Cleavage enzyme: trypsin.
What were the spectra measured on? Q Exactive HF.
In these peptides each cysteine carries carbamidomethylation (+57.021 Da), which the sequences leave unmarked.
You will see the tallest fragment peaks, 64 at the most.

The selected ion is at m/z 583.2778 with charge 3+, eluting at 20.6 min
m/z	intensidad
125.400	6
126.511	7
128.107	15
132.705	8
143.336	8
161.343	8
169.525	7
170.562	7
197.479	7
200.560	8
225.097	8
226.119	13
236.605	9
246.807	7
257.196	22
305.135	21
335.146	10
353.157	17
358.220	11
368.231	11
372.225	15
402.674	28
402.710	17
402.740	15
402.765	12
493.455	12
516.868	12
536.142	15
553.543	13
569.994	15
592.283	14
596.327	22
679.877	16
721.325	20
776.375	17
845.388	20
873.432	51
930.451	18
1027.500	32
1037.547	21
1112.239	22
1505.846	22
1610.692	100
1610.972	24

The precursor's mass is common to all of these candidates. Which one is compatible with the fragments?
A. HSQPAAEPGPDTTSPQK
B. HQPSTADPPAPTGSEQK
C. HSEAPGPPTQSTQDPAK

Answer: A

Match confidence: very strong, 99%
Peaks accounted for: b2 225.097, b3-H2O 335.146, b3 353.157, y3 372.225, b6 592.283, b7 721.325, y7 776.375, y8 873.432, y9 930.451, y10 1027.500